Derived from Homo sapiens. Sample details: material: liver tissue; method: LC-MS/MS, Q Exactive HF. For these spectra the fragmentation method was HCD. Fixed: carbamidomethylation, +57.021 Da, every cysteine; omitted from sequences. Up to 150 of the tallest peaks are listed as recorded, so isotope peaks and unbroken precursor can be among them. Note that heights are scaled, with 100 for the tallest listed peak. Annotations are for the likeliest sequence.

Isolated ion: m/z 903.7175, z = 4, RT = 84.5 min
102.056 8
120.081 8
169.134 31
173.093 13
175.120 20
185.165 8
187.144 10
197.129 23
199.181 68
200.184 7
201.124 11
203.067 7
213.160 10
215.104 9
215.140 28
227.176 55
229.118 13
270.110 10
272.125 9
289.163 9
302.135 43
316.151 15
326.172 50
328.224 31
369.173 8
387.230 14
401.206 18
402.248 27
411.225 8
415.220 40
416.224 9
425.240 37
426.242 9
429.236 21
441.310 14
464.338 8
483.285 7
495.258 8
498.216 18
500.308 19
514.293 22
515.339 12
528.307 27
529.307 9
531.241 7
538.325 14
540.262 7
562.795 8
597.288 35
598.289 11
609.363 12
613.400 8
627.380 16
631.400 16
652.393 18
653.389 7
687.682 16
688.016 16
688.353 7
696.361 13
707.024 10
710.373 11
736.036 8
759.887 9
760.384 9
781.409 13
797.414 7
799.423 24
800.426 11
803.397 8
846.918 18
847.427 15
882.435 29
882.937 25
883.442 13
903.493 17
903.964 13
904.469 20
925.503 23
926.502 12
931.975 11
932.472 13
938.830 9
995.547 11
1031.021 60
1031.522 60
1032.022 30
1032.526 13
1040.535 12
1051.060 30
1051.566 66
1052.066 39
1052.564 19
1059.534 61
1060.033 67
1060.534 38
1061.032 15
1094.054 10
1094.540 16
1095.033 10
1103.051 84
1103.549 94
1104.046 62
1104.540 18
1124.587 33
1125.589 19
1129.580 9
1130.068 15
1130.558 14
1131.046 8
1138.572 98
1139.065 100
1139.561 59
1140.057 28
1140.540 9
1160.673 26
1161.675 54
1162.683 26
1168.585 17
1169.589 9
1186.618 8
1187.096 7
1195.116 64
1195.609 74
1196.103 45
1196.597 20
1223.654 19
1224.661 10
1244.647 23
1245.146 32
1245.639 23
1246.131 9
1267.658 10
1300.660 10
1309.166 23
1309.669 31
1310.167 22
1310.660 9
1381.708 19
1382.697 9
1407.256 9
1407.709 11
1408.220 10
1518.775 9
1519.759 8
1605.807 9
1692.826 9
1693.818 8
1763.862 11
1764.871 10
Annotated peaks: imm E at 102.056; internal PV-CO at 169.134; y1 at 175.120; internal VI-CO at 185.165; internal PV at 197.129; a2 at 199.181; a2 isotope at 200.184; internal LS at 201.124; internal SD at 203.067; internal VI at 213.160; internal DV at 215.104; b2 at 227.176; internal VE at 229.118; internal GDP at 270.110; internal VGD at 272.125; y2 at 289.163; internal SDV at 302.135; internal LSD at 316.151; internal PVE at 326.172; internal SDVV at 401.206; y3 at 402.248; b4-H2O at 411.225; internal LSDV at 415.220; internal LSDV isotope at 416.224; internal PVEV at 425.240; internal PVEV isotope at 426.242; b4 at 429.236; a5 at 500.308; y4 at 515.339; b5 at 528.307; b5 isotope at 529.307; internal PVEVI at 538.325; b6-H2O at 609.363; b6 at 627.380; y5 at 652.393; y18^3+ at 687.682; y18^3+ isotope at 688.016; y18^3+ 2nd isotope at 688.353; y12^2+ at 759.887; y12^2+ isotope at 760.384; b8-H2O at 781.409; b8 at 799.423; b8 isotope at 800.426; y13^2+ at 803.397; y14^2+ at 846.918; y14^2+ isotope at 847.427; y15^2+ at 882.435; y15^2+ isotope at 882.937; y15^2+ 2nd isotope at 883.442; y7 at 925.503; y7 isotope at 926.502; y16^2+ at 931.975; y16^2+ isotope at 932.472; b10 at 995.547; y18^2+ at 1031.021; y18^2+ isotope at 1031.522; y18^2+ 2nd isotope at 1032.022; y18^2+ 3rd isotope at 1032.526; y8 at 1040.535; y19^2+ at 1059.534; y19^2+ isotope at 1060.033; y19^2+ 2nd isotope at 1060.534; y19^2+ 3rd isotope at 1061.032; y20-H2O^2+ at 1094.054; y20-NH3^2+ at 1094.540; y20-NH3^2+ isotope at 1095.033; y20^2+ at 1103.051; y20^2+ isotope at 1103.549; y20^2+ 2nd isotope at 1104.046; y20^2+ 3rd isotope at 1104.540; b11 at 1124.587; b11 isotope at 1125.589; y21-NH3^2+ at 1130.068; y21^2+ at 1138.572; y21^2+ isotope at 1139.065; y21^2+ 2nd isotope at 1139.561; y21^2+ 3rd isotope at 1140.057; y9 at 1168.585; y9 isotope at 1169.589; y22^2+ at 1195.116; y22^2+ isotope at 1195.609; y22^2+ 2nd isotope at 1196.103; y22^2+ 3rd isotope at 1196.597; b12 at 1223.654; b12 isotope at 1224.661; y23^2+ at 1244.647; y23^2+ isotope at 1245.146; y23^2+ 2nd isotope at 1245.639; y23^2+ 3rd isotope at 1246.131; y10 at 1267.658; y24^2+ at 1309.166; y24^2+ isotope at 1309.669; y24^2+ 2nd isotope at 1310.167; y24^2+ 3rd isotope at 1310.660; y11 at 1381.708; y12 at 1518.775; y13 at 1605.807; y14 at 1692.826; y14 isotope at 1693.818; y15 at 1763.862; y15 isotope at 1764.871
Best match: ILSDVVGDPVEVIASGPTVASSHNVQDCLHILNR
Estimated confidence: very high, 99%
Alternatives: none
Chemical formula: C155H255N45O52S; Calculated mass: 3610.8413 Da; Intensity explained: 76%; Backbone bonds with an ion: 27 of 33; Species: Homo sapiens; Measured neutral mass: 3610.841 Da; Order not fixed by the main ion series: S3-D4, G7-D8, P9-V10, P17-T18, C28-L29